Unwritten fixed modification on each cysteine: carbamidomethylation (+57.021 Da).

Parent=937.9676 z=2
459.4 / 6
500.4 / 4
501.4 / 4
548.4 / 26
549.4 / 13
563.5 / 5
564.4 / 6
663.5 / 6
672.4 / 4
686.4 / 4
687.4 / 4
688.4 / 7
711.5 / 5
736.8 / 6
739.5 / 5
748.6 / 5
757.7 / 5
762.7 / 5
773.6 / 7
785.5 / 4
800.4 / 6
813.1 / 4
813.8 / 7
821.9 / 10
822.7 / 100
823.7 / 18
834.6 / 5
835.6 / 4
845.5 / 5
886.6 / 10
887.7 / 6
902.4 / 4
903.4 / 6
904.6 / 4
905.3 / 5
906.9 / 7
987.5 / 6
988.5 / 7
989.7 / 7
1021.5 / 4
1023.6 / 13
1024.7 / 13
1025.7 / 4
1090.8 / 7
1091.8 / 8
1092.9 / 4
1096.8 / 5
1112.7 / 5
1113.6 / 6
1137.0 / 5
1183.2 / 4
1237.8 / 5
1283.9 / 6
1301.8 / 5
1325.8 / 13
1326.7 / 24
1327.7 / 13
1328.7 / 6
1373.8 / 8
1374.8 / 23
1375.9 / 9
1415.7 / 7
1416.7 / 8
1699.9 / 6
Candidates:
  TMEQ(+0.98)FTIHLTVNPQSK (prob. 0.85)
Elemental formula: C82H131N21O27S | Theoretical neutral mass: 1873.9244 Da | Precursor mass error: -2.0 ppm | Organism: Homo sapiens | Precursor neutral mass: 1873.921 Da | Order taken from the database: T1-F5, T6-I7, V11-N12, P13-K16
Labelled peaks:
459.4 / 6 <y4>
500.4 / 4 <?>
501.4 / 4 <?>
548.4 / 26 <?>
549.4 / 13 <?>
563.5 / 5 <?>
564.4 / 6 <?>
663.5 / 6 <?>
672.4 / 4 <y6>
686.4 / 4 <?>
687.4 / 4 <?>
688.4 / 7 <?>
711.5 / 5 <a6>
736.8 / 6 <?>
739.5 / 5 <?>
748.6 / 5 <?>
757.7 / 5 <?>
762.7 / 5 <?>
773.6 / 7 <y7>
785.5 / 4 <?>
800.4 / 6 <?>
813.1 / 4 <?>
813.8 / 7 <?>
821.9 / 10 <y14++ or b14++>
822.7 / 100 <?>
823.7 / 18 <?>
834.6 / 5 <?>
835.6 / 4 <?>
845.5 / 5 <?>
886.6 / 10 <y8>
887.7 / 6 <?>
902.4 / 4 <?>
903.4 / 6 <?>
904.6 / 4 <?>
905.3 / 5 <?>
906.9 / 7 <?>
987.5 / 6 <?>
988.5 / 7 <?>
989.7 / 7 <?>
1021.5 / 4 <?>
1023.6 / 13 <y9>
1024.7 / 13 <?>
1025.7 / 4 <?>
1090.8 / 7 <?>
1091.8 / 8 <?>
1092.9 / 4 <?>
1096.8 / 5 <?>
1112.7 / 5 <?>
1113.6 / 6 <?>
1137.0 / 5 <?>
1183.2 / 4 <?>
1237.8 / 5 <y11>
1283.9 / 6 <?>
1301.8 / 5 <?>
1325.8 / 13 <?>
1326.7 / 24 <?>
1327.7 / 13 <?>
1328.7 / 6 <?>
1373.8 / 8 <?>
1374.8 / 23 <?>
1375.9 / 9 <?>
1415.7 / 7 <?>
1416.7 / 8 <b12>
1699.9 / 6 <?>

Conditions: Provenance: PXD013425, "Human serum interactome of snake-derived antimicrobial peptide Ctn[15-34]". The sample was taken from Homo sapiens. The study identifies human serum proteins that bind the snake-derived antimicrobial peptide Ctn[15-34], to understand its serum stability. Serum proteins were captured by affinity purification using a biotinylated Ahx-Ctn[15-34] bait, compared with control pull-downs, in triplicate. The digestion used trypsin. Fragmentation: CID; instrument: LTQ Orbitrap Velos. Fragment tolerance: 0.5 m/z.